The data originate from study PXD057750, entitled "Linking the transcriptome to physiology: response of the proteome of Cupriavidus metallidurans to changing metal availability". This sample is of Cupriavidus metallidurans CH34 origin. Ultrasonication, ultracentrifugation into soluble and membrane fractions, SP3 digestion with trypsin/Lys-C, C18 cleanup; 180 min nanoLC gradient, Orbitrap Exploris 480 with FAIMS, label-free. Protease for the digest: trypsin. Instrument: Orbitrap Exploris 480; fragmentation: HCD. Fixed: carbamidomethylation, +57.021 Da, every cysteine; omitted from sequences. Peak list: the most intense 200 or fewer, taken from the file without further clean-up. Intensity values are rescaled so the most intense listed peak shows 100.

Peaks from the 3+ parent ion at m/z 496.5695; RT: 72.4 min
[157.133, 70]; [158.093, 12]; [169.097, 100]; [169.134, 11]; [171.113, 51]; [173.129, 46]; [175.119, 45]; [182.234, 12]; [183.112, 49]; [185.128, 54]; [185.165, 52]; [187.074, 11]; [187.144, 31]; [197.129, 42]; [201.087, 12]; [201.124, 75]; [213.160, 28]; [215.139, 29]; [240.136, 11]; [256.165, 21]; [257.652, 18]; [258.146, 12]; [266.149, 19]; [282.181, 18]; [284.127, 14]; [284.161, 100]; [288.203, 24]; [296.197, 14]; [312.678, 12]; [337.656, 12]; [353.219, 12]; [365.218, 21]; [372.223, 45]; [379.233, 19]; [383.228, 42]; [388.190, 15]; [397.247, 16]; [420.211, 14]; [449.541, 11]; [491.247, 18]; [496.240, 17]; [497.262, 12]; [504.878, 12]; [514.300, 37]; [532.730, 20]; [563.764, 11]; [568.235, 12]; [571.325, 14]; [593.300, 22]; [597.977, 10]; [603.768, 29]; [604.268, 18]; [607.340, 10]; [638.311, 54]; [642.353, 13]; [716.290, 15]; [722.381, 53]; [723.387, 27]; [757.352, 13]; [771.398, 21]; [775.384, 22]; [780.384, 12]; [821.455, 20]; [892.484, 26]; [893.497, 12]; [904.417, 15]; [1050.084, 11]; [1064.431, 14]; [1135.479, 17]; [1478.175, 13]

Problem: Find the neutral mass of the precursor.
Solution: Neutral mass = 3 × (m/z − 1.00728) = 1486.687 Da.

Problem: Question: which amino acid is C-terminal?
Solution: K, that is, lysine.

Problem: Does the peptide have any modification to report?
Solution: None to report.

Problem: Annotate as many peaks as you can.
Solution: y4 420.211, y5 491.247, y6 638.311, y7 775.384, y7(2+) 388.190, y8 904.417, y9 1064.431, y9(2+) 532.730, y10 1135.479, y10(2+) 568.235, y11(2+) 603.768, b2 169.097, b3 282.181, b4 353.219, y2-H2O 258.146, y7-H2O 757.352, internal ALA 256.165, y11(2+) 13C 604.268

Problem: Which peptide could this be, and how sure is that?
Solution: PALAACEHFAGSEK
Match confidence: very strong, 99%

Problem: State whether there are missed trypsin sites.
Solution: Zero.

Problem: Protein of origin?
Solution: Citrate lyase beta subunit-like protein (citE, Q1LEY2), residues 61 to 74.